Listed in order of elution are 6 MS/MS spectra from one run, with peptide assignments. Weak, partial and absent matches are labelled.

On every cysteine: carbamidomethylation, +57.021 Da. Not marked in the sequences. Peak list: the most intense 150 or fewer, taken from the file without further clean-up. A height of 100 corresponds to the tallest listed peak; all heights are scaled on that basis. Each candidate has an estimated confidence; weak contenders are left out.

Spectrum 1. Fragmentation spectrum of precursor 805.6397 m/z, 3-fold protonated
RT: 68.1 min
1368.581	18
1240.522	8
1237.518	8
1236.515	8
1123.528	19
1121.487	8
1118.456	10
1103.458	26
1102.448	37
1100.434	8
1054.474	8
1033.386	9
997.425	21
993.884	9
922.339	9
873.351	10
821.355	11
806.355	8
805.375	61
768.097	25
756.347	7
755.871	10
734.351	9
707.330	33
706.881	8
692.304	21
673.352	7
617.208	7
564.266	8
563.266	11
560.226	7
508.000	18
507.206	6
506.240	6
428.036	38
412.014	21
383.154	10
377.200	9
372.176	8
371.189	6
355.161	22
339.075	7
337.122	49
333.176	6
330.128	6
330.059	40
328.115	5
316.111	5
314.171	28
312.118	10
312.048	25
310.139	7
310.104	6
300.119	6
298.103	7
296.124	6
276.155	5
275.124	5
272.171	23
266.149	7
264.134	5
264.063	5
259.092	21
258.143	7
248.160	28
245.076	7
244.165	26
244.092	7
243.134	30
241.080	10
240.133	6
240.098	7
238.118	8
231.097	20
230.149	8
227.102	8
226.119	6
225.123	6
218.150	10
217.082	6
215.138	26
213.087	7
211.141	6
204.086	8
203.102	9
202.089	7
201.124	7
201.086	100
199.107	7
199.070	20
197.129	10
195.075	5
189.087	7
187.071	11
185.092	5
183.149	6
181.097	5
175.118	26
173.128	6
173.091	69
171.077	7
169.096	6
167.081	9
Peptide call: AELEEM[Oxidation]EETHPS[Phospho]DEEGEETK
Assignment confidence: very high
Mass error: -0.8 ppm
Bonds covered: 9 of 19
Ion assignments: 173.09 is a2, 201.09 is b2, 202.09 is b2 isotope, 230.15 is y2-H2O, 248.16 is y2, 298.10 is internal EEG-H2O, 314.17 is b3, 316.11 is internal EEG, 372.18 is internal ELE, 377.20 is y3, 506.24 is y4, 563.27 is y5, 564.27 is y5 isotope, 692.30 is y6, 821.36 is y7, 873.35 is y15-H3PO4²⁺, 922.34 is y15²⁺, 1102.45 is y10-H3PO4, 1103.46 is y10-H3PO4 isotope

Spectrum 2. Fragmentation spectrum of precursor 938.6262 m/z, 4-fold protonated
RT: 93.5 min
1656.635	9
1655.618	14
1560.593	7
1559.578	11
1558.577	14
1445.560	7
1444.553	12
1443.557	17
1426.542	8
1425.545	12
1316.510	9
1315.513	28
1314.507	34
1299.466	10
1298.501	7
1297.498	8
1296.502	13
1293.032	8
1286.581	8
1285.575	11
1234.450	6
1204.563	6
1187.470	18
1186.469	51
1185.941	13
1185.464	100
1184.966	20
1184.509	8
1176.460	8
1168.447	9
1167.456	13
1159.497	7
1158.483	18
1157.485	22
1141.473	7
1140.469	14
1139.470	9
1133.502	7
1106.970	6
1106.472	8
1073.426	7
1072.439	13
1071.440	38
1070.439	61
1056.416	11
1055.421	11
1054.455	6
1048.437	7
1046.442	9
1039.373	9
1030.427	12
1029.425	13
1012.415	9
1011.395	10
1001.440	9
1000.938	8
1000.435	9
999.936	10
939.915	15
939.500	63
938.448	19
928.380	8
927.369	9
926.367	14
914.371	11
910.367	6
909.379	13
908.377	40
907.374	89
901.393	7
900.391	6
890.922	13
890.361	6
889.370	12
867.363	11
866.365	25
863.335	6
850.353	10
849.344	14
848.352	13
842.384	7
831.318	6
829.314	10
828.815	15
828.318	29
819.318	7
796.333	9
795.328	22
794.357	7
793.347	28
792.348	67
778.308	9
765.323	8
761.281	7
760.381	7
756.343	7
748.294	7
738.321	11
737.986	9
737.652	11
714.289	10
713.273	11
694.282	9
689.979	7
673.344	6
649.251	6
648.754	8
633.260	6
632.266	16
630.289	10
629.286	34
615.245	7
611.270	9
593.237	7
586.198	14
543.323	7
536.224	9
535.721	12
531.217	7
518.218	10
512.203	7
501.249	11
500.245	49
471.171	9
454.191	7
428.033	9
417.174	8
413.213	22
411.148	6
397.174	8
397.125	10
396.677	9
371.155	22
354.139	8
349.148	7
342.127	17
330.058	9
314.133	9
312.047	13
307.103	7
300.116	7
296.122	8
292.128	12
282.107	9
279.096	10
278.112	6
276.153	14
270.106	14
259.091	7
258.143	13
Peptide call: TPGDFNYAYQKPESTTES[Phospho]PDEEDYDYESHEK
Assignment confidence: low
Other contenders: TPGDFNYAYQKPES[Phospho]TTESPDEEDYDYESHEK (very low); TPGDFNYAYQKPEST[Phospho]TESPDEEDYDYESHEK (very low); TPGDFNYAYQKPESTT[Phospho]ESPDEEDYDYESHEK (very low)
Ion assignments for the first candidate: 258.14 is y2-H2O, 259.09 is internal EE, 270.11 is internal PGD, 276.15 is y2, 278.11 is internal NY, 279.10 is internal DY, 292.13 is internal YQ, 296.12 is internal PES-H2O, 314.13 is internal PES, 342.13 is internal PDE, 349.15 is internal NYA, 354.14 is internal ESH, 371.16 is b4, 396.68 is y6²⁺, 413.21 is y3, 417.17 is internal PGDF, 454.19 is y7²⁺, 471.17 is internal PDEE, 500.25 is y4, 501.25 is y4 isotope, 518.22 is b5, 531.22 is internal PGDFN, 535.72 is y8²⁺, 536.22 is y8²⁺ isotope, 586.20 is internal PDEED, 593.24 is y9²⁺, 611.27 is y5-H2O, 629.29 is y5, 630.29 is y5 isotope, 632.27 is b6, 648.75 is y10-H2O²⁺, 649.25 is y10-H2O²⁺ isotope, 694.28 is internal PGDFNY, 713.27 is y11-H2O²⁺, 756.34 is b13²⁺, 778.31 is b7-NH3, 792.35 is y6, 793.35 is y6 isotope, 794.36 is y6 2nd isotope, 795.33 is b7, 796.33 is b7 isotope, 819.32 is y13-H2O²⁺, 828.32 is y13²⁺, 828.82 is y13²⁺ isotope, 829.31 is y13²⁺ 2nd isotope, 848.35 is b8-H2O, 849.34 is b8-NH3, 850.35 is b8-NH3 isotope, 866.37 is b8, 867.36 is b8 isotope, 889.37 is y7-H2O, 907.37 is y7, 908.38 is y7 isotope, 909.38 is y7 2nd isotope, 999.94 is b18-H3PO4²⁺, 1000.44 is b18-H3PO4²⁺ isotope, 1000.94 is b18-H3PO4²⁺ 2nd isotope, 1001.44 is b18-H3PO4²⁺ 3rd isotope, 1029.43 is b9, 1030.43 is b9 isotope, 1070.44 is y8, 1071.44 is y8 isotope, 1072.44 is y8 2nd isotope, 1139.47 is b10-H2O, 1140.47 is b10-NH3, 1141.47 is b10-NH3 isotope, 1157.49 is b10, 1158.48 is b10 isotope, 1159.50 is b10 2nd isotope, 1167.46 is y9-H2O, 1184.97 is y20-H3PO4²⁺, 1185.46 is y9, 1186.47 is y9 isotope, 1187.47 is y9 2nd isotope, 1285.58 is b11, 1286.58 is b11 isotope, 1296.50 is y10-H2O, 1297.50 is y10-H2O isotope, 1298.50 is y10-H2O 2nd isotope, 1314.51 is y10, 1315.51 is y10 isotope, 1316.51 is y10 2nd isotope, 1425.55 is y11-H2O, 1426.54 is y11-H2O isotope, 1443.56 is y11, 1444.55 is y11 isotope, 1445.56 is y11 2nd isotope, 1558.58 is y12, 1559.58 is y12 isotope, 1560.59 is y12 2nd isotope, 1655.62 is y13, 1656.64 is y13 isotope

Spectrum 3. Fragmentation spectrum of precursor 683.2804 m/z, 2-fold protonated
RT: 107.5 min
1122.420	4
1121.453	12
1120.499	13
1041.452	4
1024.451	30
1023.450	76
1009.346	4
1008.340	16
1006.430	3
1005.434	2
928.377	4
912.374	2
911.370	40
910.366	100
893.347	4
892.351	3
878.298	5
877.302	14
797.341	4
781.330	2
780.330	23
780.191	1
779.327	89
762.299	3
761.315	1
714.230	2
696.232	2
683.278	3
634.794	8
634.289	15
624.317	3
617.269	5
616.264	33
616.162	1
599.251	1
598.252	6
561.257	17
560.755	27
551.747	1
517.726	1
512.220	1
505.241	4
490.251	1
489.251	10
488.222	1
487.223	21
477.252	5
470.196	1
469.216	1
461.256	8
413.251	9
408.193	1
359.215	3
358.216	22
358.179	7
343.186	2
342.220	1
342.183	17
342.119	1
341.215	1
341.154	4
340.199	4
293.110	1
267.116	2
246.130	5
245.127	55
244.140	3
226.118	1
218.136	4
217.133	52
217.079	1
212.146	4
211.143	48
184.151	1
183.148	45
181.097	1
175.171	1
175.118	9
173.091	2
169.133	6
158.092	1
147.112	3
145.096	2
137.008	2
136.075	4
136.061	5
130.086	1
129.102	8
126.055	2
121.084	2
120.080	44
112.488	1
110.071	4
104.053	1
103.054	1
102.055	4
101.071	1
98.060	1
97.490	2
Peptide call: FPLMYEENS[Phospho]R
Assignment confidence: very high
Mass error: -0.7 ppm
Bonds covered: 6 of 9
Ion assignments: 102.06 is imm(E), 104.05 is imm(M), 120.08 is imm(F), 121.08 is imm(F) isotope, 136.08 is imm(Y), 158.09 is y1-NH3, 175.12 is y1, 183.15 is internal PL-CO, 184.15 is internal PL-CO isotope, 211.14 is internal PL, 212.15 is internal PL isotope, 217.13 is a2, 218.14 is a2 isotope, 244.14 is y2-H3PO4, 245.13 is b2, 246.13 is b2 isotope, 293.11 is internal YE, 340.20 is b3-H2O, 342.12 is y2, 342.18 is internal PLM, 343.19 is internal PLM isotope, 358.18 is y3-H3PO4, 358.22 is b3, 408.19 is internal LMY, 461.26 is a4, 487.22 is y4-H3PO4, 488.22 is y4-H3PO4 isotope, 489.25 is b4, 490.25 is b4 isotope, 512.22 is y8-H3PO4²⁺, 560.76 is y9-H3PO4²⁺, 561.26 is y9-H3PO4²⁺ isotope, 616.26 is y5-H3PO4, 617.27 is y5-H3PO4 isotope, 634.29 is prec-H3PO4²⁺, 634.79 is prec-H3PO4²⁺ isotope, 683.28 is prec²⁺, 696.23 is y5-H2O, 714.23 is y5, 779.33 is y6-H3PO4, 780.33 is y6-H3PO4 isotope, 781.33 is y6-H3PO4 2nd isotope, 877.30 is y6, 878.30 is y6 isotope, 910.37 is y7-H3PO4, 911.37 is y7-H3PO4 isotope, 912.37 is y7-H3PO4 2nd isotope, 1006.43 is b8-H2O, 1008.34 is y7, 1009.35 is y7 isotope, 1023.45 is y8-H3PO4, 1024.45 is y8-H3PO4 isotope, 1120.50 is y9-H3PO4

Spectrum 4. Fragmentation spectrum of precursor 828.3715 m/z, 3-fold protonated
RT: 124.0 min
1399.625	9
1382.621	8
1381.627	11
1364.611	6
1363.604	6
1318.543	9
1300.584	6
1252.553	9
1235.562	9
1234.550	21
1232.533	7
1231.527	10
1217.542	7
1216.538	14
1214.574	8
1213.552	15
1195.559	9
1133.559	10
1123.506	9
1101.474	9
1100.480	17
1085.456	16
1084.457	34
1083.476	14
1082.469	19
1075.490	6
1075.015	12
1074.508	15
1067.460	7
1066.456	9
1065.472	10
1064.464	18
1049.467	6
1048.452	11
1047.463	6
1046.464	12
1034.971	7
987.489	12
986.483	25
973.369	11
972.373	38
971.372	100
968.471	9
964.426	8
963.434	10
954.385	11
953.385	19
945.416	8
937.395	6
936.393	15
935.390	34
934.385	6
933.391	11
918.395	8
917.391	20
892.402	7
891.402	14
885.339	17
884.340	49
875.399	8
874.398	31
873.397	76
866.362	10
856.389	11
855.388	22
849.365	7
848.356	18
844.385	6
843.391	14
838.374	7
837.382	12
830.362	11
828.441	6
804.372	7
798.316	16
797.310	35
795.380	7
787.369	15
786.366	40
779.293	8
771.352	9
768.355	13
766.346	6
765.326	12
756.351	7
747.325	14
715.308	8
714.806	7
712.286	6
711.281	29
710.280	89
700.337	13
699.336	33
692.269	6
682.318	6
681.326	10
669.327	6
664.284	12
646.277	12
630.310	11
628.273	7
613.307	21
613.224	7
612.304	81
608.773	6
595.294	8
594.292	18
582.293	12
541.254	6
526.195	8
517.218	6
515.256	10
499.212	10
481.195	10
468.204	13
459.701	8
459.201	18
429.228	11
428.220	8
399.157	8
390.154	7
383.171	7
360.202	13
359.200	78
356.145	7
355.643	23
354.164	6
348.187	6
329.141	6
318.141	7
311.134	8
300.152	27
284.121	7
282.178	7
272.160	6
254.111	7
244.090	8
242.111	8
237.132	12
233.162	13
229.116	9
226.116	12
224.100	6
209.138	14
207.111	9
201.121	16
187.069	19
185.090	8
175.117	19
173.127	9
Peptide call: ADLPGSSSTFTTSFISSSPSS[Phospho]PSR
Assignment confidence: very high
Mass error: +1.0 ppm
Bonds covered: 15 of 23
Ion assignments: 173.13 is internal IS-CO, 175.12 is y1, 185.09 is internal SP, 187.07 is b2, 201.12 is internal IS, 224.10 is internal PGS-H2O, 229.12 is internal DL, 242.11 is internal PGS, 272.16 is a3, 300.15 is b3, 329.14 is internal PGSS, 348.19 is internal SFI, 355.64 is y6²⁺, 356.15 is y6²⁺ isotope, 359.20 is y3, 360.20 is y3 isotope, 390.15 is y7-H2O²⁺, 399.16 is y7²⁺, 428.22 is y4-H3PO4, 515.26 is y5-H3PO4, 517.22 is internal PGSSST, 526.20 is y4, 541.25 is b6, 612.30 is y6-H3PO4, 613.22 is y5, 613.31 is y6-H3PO4 isotope, 692.27 is y6-H2O, 699.34 is y7-H3PO4, 700.34 is y7-H3PO4 isotope, 710.28 is y6, 711.28 is y6 isotope, 712.29 is y6 2nd isotope, 766.35 is y22³⁺, 779.29 is y7-H2O, 786.37 is y8-H3PO4, 787.37 is y8-H3PO4 isotope, 797.31 is y7, 798.32 is y7 isotope, 873.40 is y9-H3PO4, 874.40 is y9-H3PO4 isotope, 875.40 is y9-H3PO4 2nd isotope, 884.34 is y8, 885.34 is y8 isotope, 945.42 is b10-H2O, 963.43 is b10, 971.37 is y9, 972.37 is y9 isotope, 973.37 is y9 2nd isotope, 986.48 is y10-H3PO4, 987.49 is y10-H3PO4 isotope, 1046.46 is b11-H2O, 1047.46 is b11-H2O isotope, 1084.46 is y10, 1085.46 is y10 isotope, 1231.53 is y11, 1232.53 is y11 isotope, 1234.55 is b13-H2O, 1235.56 is b13-H2O isotope, 1252.55 is b13, 1318.54 is y12, 1399.63 is b14

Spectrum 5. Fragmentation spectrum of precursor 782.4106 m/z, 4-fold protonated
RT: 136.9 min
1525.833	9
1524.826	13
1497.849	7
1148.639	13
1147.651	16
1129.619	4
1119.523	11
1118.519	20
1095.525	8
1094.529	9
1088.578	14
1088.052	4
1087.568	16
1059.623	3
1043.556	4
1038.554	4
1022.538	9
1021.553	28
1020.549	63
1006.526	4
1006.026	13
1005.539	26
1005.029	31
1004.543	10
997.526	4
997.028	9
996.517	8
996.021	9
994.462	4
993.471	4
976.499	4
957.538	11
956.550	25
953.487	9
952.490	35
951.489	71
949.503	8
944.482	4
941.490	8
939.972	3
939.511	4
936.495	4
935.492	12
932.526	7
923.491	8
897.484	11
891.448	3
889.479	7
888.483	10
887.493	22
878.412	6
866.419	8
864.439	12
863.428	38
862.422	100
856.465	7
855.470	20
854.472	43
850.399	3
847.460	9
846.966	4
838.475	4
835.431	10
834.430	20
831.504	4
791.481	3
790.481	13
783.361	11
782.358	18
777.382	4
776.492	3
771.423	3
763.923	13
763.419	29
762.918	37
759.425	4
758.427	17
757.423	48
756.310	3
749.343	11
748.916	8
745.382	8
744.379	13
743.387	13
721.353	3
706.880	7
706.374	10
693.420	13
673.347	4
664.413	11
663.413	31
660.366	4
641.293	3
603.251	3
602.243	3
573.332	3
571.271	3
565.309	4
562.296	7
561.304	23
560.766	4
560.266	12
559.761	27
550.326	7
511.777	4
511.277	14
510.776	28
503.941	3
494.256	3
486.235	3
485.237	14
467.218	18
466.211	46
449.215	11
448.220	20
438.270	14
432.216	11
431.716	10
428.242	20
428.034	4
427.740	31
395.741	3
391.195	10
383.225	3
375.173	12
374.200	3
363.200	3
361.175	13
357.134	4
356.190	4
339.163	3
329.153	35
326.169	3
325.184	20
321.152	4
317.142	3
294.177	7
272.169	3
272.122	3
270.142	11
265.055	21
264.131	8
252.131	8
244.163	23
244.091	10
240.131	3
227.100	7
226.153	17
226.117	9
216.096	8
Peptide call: RGDHPWIPKPVQIPATSQPS[Phospho]PPVLGM[Oxidation]PK
Assignment confidence: high
Mass error: +7.9 ppm
Bonds covered: 17 of 27
Ion assignments: 216.10 is y4-NH3²⁺, 226.12 is internal QP, 226.15 is y2-H2O, 244.16 is y2, 252.13 is internal PAT-H2O, 265.06 is internal PS[Phospho], 270.14 is internal PAT, 294.18 is internal PPV, 317.14 is internal TSQ, 325.18 is internal PVQ, 329.15 is b3, 375.17 is b6²⁺, 383.23 is internal IPAT, 391.20 is y3, 395.74 is y8-CH4SO²⁺, 427.74 is y8²⁺, 428.24 is y8²⁺ isotope, 431.72 is b7²⁺, 432.22 is b7²⁺ isotope, 448.22 is y4, 466.21 is b4, 467.22 is b4 isotope, 510.78 is y10-H3PO4²⁺, 511.28 is y10-H3PO4²⁺ isotope, 511.78 is y10-H3PO4²⁺ 2nd isotope, 550.33 is internal PKPVQ, 559.76 is y10²⁺, 560.27 is y10²⁺ isotope, 560.77 is y10²⁺ 2nd isotope, 561.30 is y5, 660.37 is y6, 663.41 is internal PKPVQI, 664.41 is internal PKPVQI isotope, 693.42 is y7-CH4SO, 706.37 is b12²⁺, 706.88 is b12²⁺ isotope, 749.34 is b6, 757.42 is y7, 758.43 is y7 isotope, 759.43 is y7 2nd isotope, 762.92 is b13²⁺, 763.42 is b13²⁺ isotope, 763.92 is b13²⁺ 2nd isotope, 834.43 is a7, 835.43 is a7 isotope, 846.97 is b15²⁺, 854.47 is y8, 855.47 is y8 isotope, 862.42 is b7, 863.43 is b7 isotope, 864.44 is b7 2nd isotope, 888.48 is b16-H2O²⁺, 897.48 is b16²⁺, 923.49 is y9-H3PO4, 996.02 is b18-H2O²⁺, 996.52 is b18-H2O²⁺ isotope, 1005.03 is b18²⁺, 1020.55 is y10-H3PO4, 1021.55 is y10-H3PO4 isotope, 1087.57 is b9, 1088.58 is b9 isotope, 1118.52 is y10, 1119.52 is y10 isotope, 1524.83 is b13, 1525.83 is b13 isotope

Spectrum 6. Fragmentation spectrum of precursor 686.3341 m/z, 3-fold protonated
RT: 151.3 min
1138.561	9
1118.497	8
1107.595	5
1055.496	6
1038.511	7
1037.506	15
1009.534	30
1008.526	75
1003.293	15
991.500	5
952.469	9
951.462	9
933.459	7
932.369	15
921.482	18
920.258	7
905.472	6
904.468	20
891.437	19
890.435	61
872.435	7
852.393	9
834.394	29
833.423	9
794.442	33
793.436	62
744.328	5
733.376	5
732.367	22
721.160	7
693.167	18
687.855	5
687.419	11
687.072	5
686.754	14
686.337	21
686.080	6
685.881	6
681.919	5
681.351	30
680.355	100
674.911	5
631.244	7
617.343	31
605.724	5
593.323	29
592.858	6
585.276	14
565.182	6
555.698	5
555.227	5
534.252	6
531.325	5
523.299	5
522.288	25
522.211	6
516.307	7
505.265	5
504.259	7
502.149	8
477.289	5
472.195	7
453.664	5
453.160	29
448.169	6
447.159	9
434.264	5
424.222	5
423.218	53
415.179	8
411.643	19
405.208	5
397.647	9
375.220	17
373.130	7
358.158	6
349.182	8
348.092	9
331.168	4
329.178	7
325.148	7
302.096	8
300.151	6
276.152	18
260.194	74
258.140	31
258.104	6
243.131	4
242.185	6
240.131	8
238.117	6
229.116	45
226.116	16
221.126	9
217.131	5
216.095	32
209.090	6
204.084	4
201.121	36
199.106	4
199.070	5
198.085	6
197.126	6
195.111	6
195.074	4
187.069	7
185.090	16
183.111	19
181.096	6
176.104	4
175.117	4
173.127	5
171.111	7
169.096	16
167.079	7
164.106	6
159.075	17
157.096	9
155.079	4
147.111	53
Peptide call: LDADAVS[Phospho]PTVSQLSAVFEK
Assignment confidence: very high
Mass error: +1.9 ppm
Bonds covered: 13 of 18
Ion assignments: 147.11 is y1, 159.08 is internal SA, 171.11 is internal AV, 181.10 is internal PT-H2O, 187.07 is internal DA, 198.09 is internal SQ-H2O, 199.11 is internal PT, 201.12 is a2, 216.10 is internal SQ, 229.12 is b2, 258.10 is internal ADA, 258.14 is y2-H2O, 276.15 is y2, 300.15 is b3, 302.10 is internal DAD, 329.18 is internal SQL, 373.13 is internal DADA, 405.21 is y3-H2O, 415.18 is b4, 423.22 is y3, 424.22 is y3 isotope, 522.29 is y4, 585.28 is b6, 593.32 is y5, 680.36 is y6, 793.44 is y7, 794.44 is y7 isotope, 852.39 is b9-H3PO4, 904.47 is y8-NH3, 905.47 is y8-NH3 isotope, 932.37 is b9-H2O, 951.46 is b10-H3PO4, 952.47 is b10-H3PO4 isotope, 991.50 is y9-NH3, 1008.53 is y9, 1009.53 is y9 isotope, 1107.60 is y10

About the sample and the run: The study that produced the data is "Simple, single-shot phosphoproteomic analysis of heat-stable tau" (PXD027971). Organisms in this study: Macaca mulatta and Rattus norvegicus. The digesting enzyme was trypsin. Analysis was carried out on Q Exactive.